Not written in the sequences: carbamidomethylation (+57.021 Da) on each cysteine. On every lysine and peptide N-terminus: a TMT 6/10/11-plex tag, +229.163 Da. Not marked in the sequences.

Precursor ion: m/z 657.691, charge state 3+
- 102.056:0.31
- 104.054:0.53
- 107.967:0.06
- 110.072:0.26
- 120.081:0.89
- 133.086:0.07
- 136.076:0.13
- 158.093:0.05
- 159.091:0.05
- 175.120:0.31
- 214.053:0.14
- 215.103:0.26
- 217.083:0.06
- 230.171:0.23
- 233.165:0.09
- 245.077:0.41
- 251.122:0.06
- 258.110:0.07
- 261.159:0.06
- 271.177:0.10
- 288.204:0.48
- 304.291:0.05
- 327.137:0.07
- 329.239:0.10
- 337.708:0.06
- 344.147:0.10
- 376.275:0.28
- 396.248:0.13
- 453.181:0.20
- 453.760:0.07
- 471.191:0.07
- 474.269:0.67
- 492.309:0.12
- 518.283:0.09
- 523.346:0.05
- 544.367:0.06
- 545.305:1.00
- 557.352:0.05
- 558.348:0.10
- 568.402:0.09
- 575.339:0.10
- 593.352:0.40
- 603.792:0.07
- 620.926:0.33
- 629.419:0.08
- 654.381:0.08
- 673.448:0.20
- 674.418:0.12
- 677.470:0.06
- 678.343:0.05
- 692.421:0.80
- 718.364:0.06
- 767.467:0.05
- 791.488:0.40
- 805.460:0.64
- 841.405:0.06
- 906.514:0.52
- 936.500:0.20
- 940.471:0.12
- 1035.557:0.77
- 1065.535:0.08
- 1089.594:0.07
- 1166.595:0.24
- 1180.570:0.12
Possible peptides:
* VYTVVDEMFLAGEIR	99%
Elemental formula: C87[13C]4H144N19[15N]O26S; Matched intensity: 75%; Bonds covered: 12 of 14; Protein match: AP-2 complex subunit sigma (Ap2s1, P62744); Taxon: Rattus norvegicus; Observed mass: 1970.051 Da
Fragment ions: Imm-E 102.056, Imm-M 104.054, Imm-F 120.081, Imm-Y 136.076, y1-17 158.093, y1 175.120, internal VD 215.103, internal DE-28 217.083, whole tag 230.171, internal FL-28 233.165, internal DE 245.077, internal AGE 258.110, internal FL 261.159, y2-17 271.177, y2 288.204, b1 329.239, internal VDE 344.147, y4 474.269, b2 492.309, y5 545.305, b3-18 575.339, b3 593.352, b4 692.421, b5 791.488, y7 805.460, b6 906.514, y8 936.500, b7 1035.557, y9 1065.535, b8 1166.595, y10 1180.570

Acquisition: Organism(s): Rattus norvegicus. Conditions of this sample: material: adenohypophysis; multiplexed conditions: negative control and GnRH (gonadorelin) treated. Proteins were cut into peptides with trypsin. Instrument: Q Exactive HF, HCD.